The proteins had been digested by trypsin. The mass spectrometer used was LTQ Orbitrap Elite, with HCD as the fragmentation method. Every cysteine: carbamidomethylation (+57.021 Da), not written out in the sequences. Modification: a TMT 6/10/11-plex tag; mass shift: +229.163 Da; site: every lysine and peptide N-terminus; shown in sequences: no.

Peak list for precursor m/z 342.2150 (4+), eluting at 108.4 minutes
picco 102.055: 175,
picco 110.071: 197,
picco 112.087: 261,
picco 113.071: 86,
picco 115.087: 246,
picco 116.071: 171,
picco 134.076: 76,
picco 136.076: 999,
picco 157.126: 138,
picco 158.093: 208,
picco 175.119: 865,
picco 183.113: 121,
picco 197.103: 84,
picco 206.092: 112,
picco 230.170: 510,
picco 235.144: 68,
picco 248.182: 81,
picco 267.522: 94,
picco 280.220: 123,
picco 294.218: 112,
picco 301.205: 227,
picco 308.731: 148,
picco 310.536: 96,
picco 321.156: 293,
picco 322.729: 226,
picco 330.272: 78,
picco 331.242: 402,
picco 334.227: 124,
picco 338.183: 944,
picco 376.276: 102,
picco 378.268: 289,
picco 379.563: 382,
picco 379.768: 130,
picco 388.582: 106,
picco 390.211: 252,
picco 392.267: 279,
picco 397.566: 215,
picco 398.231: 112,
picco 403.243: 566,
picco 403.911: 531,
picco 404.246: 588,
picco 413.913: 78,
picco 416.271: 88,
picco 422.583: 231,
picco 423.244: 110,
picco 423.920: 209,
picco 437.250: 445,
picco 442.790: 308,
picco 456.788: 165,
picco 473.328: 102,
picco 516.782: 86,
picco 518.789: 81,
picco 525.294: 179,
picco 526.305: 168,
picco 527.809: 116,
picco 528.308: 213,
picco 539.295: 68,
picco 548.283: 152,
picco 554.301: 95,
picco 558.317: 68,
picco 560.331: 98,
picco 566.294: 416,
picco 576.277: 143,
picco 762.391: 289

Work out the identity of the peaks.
[(175.119, "y1"), (338.183, "y2"), (437.250, "y3"), (566.294, "y4"), (390.211, "y6²⁺"), (294.218, "b1²⁺"), (322.729, "b2²⁺"), (267.522, "b3³⁺"), (310.536, "b4³⁺"), (158.093, "y1-NH3"), (321.156, "y2-NH3"), (548.283, "y4-H2O"), (762.391, "y6-NH3"), (392.267, "b3-NH3²⁺"), (456.788, "b4-NH3²⁺"), (102.055, "imm(E)"), (112.087, "imm(R-NH3)"), (136.076, "imm(Y)"), (230.170, "tag ion")]

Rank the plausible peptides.
KGREVYR (0.99)

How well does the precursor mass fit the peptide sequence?
The m/z calculates to 342.2146, so the error is +1.1 ppm.